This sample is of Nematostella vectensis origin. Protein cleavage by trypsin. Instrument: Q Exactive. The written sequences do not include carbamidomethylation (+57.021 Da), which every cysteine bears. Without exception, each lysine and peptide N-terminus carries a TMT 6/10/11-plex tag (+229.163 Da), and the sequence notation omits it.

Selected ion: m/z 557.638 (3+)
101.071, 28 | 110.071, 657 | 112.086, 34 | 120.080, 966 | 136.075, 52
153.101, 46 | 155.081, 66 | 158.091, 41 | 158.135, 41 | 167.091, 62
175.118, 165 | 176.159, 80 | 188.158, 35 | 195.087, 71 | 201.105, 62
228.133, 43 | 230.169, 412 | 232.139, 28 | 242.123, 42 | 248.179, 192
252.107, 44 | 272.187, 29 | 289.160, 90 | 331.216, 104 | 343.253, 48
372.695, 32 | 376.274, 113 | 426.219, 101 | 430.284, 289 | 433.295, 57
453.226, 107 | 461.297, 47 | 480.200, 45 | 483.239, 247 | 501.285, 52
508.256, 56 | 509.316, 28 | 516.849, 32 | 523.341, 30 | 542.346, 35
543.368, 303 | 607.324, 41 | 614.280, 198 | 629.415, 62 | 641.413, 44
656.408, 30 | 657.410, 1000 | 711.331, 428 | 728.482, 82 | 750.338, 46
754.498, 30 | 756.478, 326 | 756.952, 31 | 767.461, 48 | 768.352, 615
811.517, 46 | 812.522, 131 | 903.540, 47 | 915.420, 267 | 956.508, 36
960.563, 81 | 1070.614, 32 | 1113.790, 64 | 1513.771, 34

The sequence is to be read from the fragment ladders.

The neutral mass is 1669.892 Da for the 3+ precursor at m/z 557.638.

y ladder, read from the C-terminal end, beginning with water plus a proton (19.018):
y1 175.118: +156.100 = R
y2 232.139: +57.021 = G
y3 289.160: +57.021 = G
y4 426.219: +137.059 = H
y5 483.239: +57.020 = G
y6 614.280: +131.041 = M
y7 711.331: +97.051 = P
y8 768.352: +57.021 = G
y9 915.420: +147.068 = F
From the last y ion up to MH+: 755.48 = a gap, left open

b series, N-terminal residue first, counted from a proton (1.007):
b1 331.216: +330.209 = T with the terminal +229.16
b2 430.284: +99.068 = V
b3 543.368: +113.084 = L/I
b4 657.410: +114.042 = N
b5 756.478: +99.068 = V
b6 903.540: +147.062 = F
b7 960.563: +57.023 = G

Peptide: TVLNVFGPMGHGGR | calculated mass: 1669.893 Da. The mass differences alone cannot distinguish L from I.

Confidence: 99%
Identified fragments: 110.071 is immonium H | 112.086 is immonium R-NH3 | 120.080 is immonium F | 155.081 is internal GP | 158.091 is y1-NH3 | 167.091 is internal GH-CO | 175.118 is y1 | 195.087 is internal GH | 228.133 is internal LN | 230.169 is cleaved tag | 232.139 is y2 | 242.123 is y5++ | 252.107 is internal GHG | 289.160 is y3 | 331.216 is b1 | 426.219 is y4 | 430.284 is b2 | 480.200 is internal PMGHG | 483.239 is y5 | 543.368 is b3 | 614.280 is y6 | 629.415 is a4 | 657.410 is b4 | 711.331 is y7 | 728.482 is a5 | 756.478 is b5 | 768.352 is y8 | 903.540 is b6 | 915.420 is y9 | 960.563 is b7